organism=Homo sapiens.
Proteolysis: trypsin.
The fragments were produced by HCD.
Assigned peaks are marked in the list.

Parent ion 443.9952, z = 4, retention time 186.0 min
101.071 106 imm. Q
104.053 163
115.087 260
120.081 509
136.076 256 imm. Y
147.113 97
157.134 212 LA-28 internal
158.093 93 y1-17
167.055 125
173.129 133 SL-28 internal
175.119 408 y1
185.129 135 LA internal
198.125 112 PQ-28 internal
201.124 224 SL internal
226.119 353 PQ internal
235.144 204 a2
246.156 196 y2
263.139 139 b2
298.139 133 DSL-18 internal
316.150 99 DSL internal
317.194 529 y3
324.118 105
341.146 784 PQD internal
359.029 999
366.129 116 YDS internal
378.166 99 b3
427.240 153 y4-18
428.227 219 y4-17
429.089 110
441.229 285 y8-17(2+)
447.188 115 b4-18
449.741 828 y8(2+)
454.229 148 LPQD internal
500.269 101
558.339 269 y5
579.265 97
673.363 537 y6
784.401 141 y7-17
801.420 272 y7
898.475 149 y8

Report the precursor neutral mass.
1771.952 Da; that is (m/z − 1.00728) times 4.

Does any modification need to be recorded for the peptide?
The answer is no.

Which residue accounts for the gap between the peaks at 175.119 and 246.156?
Between the peaks lies a gap of 71.037, matching alanine (A), for which the residue mass is 71.037.

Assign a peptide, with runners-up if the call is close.
1. VYDSLLALPQDLQAAR (0.99)

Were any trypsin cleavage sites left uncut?
No, none.

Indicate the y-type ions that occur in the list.
y1, y2, y3, y5, y6, y7 and y8.

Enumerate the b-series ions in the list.
b2 and b3.